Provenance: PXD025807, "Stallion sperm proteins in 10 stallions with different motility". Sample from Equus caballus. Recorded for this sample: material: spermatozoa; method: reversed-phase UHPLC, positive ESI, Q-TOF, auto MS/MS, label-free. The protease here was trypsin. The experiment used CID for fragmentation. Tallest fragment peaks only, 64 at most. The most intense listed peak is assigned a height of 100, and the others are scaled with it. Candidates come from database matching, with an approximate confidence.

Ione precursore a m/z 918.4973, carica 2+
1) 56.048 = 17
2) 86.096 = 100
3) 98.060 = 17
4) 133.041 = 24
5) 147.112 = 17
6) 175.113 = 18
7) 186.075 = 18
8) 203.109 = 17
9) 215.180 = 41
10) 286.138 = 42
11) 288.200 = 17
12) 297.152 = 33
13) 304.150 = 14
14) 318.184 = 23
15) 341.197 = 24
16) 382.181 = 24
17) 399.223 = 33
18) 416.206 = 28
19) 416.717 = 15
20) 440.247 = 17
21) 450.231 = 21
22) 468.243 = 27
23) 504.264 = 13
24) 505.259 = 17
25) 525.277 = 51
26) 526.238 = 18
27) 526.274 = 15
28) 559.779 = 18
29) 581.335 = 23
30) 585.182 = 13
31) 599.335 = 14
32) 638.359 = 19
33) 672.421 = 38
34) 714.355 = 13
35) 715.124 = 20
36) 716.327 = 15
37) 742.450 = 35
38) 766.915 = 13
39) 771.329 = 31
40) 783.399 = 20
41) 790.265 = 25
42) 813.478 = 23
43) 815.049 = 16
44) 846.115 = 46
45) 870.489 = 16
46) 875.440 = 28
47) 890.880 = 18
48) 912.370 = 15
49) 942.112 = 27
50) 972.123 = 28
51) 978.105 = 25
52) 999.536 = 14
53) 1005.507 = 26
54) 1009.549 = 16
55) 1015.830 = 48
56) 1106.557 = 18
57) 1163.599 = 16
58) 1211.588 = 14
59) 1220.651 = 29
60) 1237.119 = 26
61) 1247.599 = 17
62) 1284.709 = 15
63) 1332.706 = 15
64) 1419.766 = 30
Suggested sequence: TTTLSILTGFYLPSHGK
ID confidence: high
Modified residues: none
Theoretical neutral mass: 1834.9829 Da
Matched intensity: 32%
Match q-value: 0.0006
Measured neutral mass: 1834.980 Da
Stretches of unproven order: G9-Y11, P13-S14, H15-G16
Ion assignments: 86.10 imm L/I, 525.28 y5+, 286.14 b3-H2O+, 399.22 b4-H2O+, 1419.77 y13+, 1005.51 y9+, 341.20 y3+, 813.48 b8-H2O+, 783.40 y7-H2O+, 638.36 y6+, 1106.56 y10+, 147.11 y1+, 870.49 b9-H2O+, 1332.71 y12+, 599.34 b6-H2O+, 304.15 b3+, 504.26 b5+, 766.92 y14++